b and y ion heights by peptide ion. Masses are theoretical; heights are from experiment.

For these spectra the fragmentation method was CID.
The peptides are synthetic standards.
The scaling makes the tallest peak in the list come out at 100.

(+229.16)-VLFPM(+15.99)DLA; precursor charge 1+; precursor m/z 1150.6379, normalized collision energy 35
329.239 [5] = b1
442.323 [29] = b2
562.254 [22] = y5
589.391 [100] = b3
686.444 [3] = b4
709.323 [8] = y6
822.407 [4] = y7
833.479 [4] = b5
948.506 [84] = b6
1061.590 [44] = b7

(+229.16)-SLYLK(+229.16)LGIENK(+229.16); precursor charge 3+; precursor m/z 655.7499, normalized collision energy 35
317.202 [18] = b1
376.276 [36] = y1
430.286 [18] = b2
490.319 [50] = y2
532.349 [73] = b5^2+
588.891 [91] = b6^2+
593.350 [27] = b3
617.402 [100] = b7^2+
619.361 [73] = y3
630.408 [36] = y7^2+
673.944 [59] = b8^2+
686.950 [36] = y8^2+
706.434 [23] = b4
732.445 [23] = y4
738.466 [77] = b9^2+
768.482 [55] = y9^2+
789.467 [77] = y5
795.487 [45] = b10^2+
825.024 [55] = y10^2+
902.551 [41] = y6

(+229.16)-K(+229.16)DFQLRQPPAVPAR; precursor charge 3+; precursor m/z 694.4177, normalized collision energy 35
294.218 [5] = b1^2+
343.209 [12] = y3
351.731 [15] = b2^2+
354.214 [5] = y7^2+
425.265 [5] = b3^2+
442.277 [5] = y4
489.295 [10] = b4^2+
496.293 [10] = y9^2+
545.837 [10] = b5^2+
552.835 [7] = y10^2+
587.428 [22] = b1
610.367 [20] = y6
616.865 [10] = y11^2+
623.887 [46] = b6^2+
687.917 [5] = b7^2+
702.455 [100] = b2
707.420 [73] = y7
736.443 [2] = b8^2+
747.912 [10] = y13^2+
784.969 [5] = b9^2+
820.488 [41] = b10^2+
835.478 [39] = y8
849.523 [2] = b3
870.022 [85] = b11^2+
918.548 [22] = b12^2+
954.067 [73] = b13^2+
977.582 [7] = b4
1090.666 [5] = b5
1232.722 [7] = y11

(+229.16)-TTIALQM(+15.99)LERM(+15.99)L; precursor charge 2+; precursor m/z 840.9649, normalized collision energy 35
545.350 [33] = b3
701.900 [67] = b10^2+
729.471 [33] = b5
775.418 [100] = b11^2+
824.400 [33] = y6

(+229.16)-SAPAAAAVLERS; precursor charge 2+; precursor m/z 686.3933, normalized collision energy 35
262.151 [25] = y2
317.202 [88] = b1
388.239 [100] = b2
391.194 [4] = y3
485.292 [4] = b3
504.278 [12] = y4
528.296 [17] = y11^2+
556.329 [42] = b4
603.346 [8] = y5
627.366 [42] = b5
633.872 [12] = b11^2+
674.383 [12] = y6
698.403 [29] = b6
745.420 [12] = y7
769.441 [58] = b7
816.457 [17] = y8
868.509 [46] = b8
887.495 [8] = y9
981.593 [12] = b9
984.547 [92] = y10
1055.584 [21] = y11
1110.636 [12] = b10

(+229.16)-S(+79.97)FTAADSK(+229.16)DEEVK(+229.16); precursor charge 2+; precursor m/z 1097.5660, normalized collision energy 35
376.276 [15] = y1
397.169 [2] = b1
475.344 [12] = y2
544.237 [2] = b2
603.361 [3] = y6^2+
604.387 [10] = y3
646.877 [26] = y7^2+
673.841 [1] = b8^2+
716.322 [10] = b4
731.355 [3] = b9^2+
733.429 [67] = y4
739.909 [3] = y9^2+
787.359 [11] = b5
825.951 [2] = y11^2+
848.456 [8] = y5
860.398 [4] = b11^2+
899.485 [26] = y12^2+
902.386 [49] = b6
909.932 [19] = b12^2+
989.418 [2] = b7
1205.714 [6] = y6
1292.746 [100] = y7
1346.676 [3] = b8
1407.773 [9] = y8
1461.703 [19] = b9
1478.810 [11] = y9
1549.847 [8] = y10
1590.745 [2] = b10
1650.895 [6] = y11
1719.788 [5] = b11
1797.964 [4] = y12
1818.856 [8] = b12

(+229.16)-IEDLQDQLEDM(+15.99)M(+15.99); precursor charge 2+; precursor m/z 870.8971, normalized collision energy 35
313.089 [12] = y2
343.254 [7] = b1
428.116 [45] = y3
472.297 [9] = b2
557.158 [20] = y4
587.324 [12] = b3
670.242 [45] = y5
700.408 [27] = b4
798.301 [14] = y6
828.466 [79] = b5
913.328 [29] = y7
943.493 [32] = b6
1041.386 [14] = y8
1071.552 [73] = b7
1154.470 [5] = y9
1184.636 [100] = b8
1269.497 [5] = y10
1313.679 [86] = b9
1398.540 [4] = y11
1428.706 [20] = b10
1575.741 [7] = b11

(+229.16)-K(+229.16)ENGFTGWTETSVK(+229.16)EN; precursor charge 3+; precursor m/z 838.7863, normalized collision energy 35
358.739 [10] = b2^2+
415.760 [16] = b3^2+
444.271 [11] = b4^2+
517.805 [33] = b5^2+
568.329 [35] = b6^2+
587.428 [13] = b1
596.840 [68] = b7^2+
619.361 [40] = y3
661.843 [5] = y9^2+
690.354 [100] = y10^2+
716.471 [16] = b2
718.430 [46] = y4
740.878 [75] = y11^2+
804.925 [87] = b10^2+
805.462 [98] = y5
814.412 [6] = y12^2+
830.514 [40] = b3
842.923 [3] = y13^2+
855.449 [46] = b11^2+
887.535 [5] = b4
898.965 [37] = b12^2+
899.944 [8] = y14^2+
906.509 [44] = y6
948.499 [21] = b13^2+
964.465 [2] = y15^2+
1034.604 [16] = b5
1035.552 [41] = y7
1127.128 [6] = b14^2+
1135.651 [13] = b6
1136.600 [49] = y8
1191.649 [3] = b15^2+
1192.673 [16] = b7
1322.679 [8] = y9
1378.752 [10] = b8
1379.700 [14] = y10
1480.748 [5] = y11
1684.838 [3] = y13

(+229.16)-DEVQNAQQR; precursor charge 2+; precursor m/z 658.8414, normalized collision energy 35
251.640 [5] = y4^2+
303.178 [5] = y2
345.197 [75] = b1
431.236 [11] = y3
474.240 [100] = b2
502.273 [16] = y4
573.308 [67] = b3
616.316 [35] = y5
701.367 [58] = b4
744.375 [45] = y6
815.410 [53] = b5
843.443 [85] = y7
886.447 [64] = b6
972.486 [95] = y8
1014.505 [53] = b7
1142.564 [40] = b8

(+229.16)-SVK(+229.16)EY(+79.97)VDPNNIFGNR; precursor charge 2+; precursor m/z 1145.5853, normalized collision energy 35
493.252 [1] = y4
606.336 [1] = y5
720.379 [2] = y6
773.529 [3] = b3
902.571 [4] = b4
931.474 [100] = y8
937.954 [1] = y13^2+
972.997 [2] = b12^2+
987.488 [2] = y14^2+
1001.508 [1] = b13^2+
1046.501 [2] = y9
1058.529 [2] = b14^2+
1244.669 [2] = b6
1359.696 [68] = b7
1388.599 [1] = y11

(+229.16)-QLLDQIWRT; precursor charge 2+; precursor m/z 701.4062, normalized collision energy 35
276.167 [5] = y2
358.229 [98] = b1
462.246 [16] = y3
471.313 [85] = b2
575.330 [9] = y4
584.397 [100] = b3
641.877 [60] = b8^2+
703.389 [61] = y5
818.416 [26] = y6
827.482 [58] = b5
931.500 [31] = y7
940.567 [72] = b6
1044.584 [46] = y8
1126.646 [13] = b7

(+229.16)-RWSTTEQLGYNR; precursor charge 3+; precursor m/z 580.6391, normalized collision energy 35
175.119 [5] = y1
193.639 [2] = b1^2+
255.127 [3] = y4^2+
286.679 [1] = b2^2+
289.162 [3] = y2
330.195 [3] = b3^2+
375.698 [1] = y6^2+
380.719 [4] = b4^2+
386.271 [5] = b1
431.243 [8] = b5^2+
440.220 [4] = y7^2+
452.225 [7] = y3
490.743 [2] = y8^2+
495.764 [58] = b6^2+
509.247 [56] = y4
541.267 [3] = y9^2+
559.793 [100] = b7^2+
572.351 [14] = b2
616.335 [29] = b8^2+
622.331 [31] = y5
644.846 [42] = b9^2+
659.383 [5] = b3
677.823 [1] = y11^2+
726.378 [24] = b10^2+
750.389 [28] = y6
760.430 [1] = b4
783.399 [57] = b11^2+
861.478 [3] = b5
879.432 [7] = y7
980.480 [3] = y8
990.521 [5] = b6
1118.579 [3] = b7

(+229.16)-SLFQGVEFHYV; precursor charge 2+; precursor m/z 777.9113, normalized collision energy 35
281.150 [1] = y2
418.208 [6] = y3
430.286 [2] = b2
565.277 [6] = y4
577.355 [6] = b3
619.814 [2] = y10^2+
637.840 [100] = b9^2+
694.320 [4] = y5
705.413 [29] = b4
719.372 [75] = b10^2+
762.435 [6] = b5
850.409 [3] = y7
861.503 [12] = b6
990.546 [30] = b7
1125.536 [1] = y9
1137.614 [43] = b8
1274.673 [2] = b9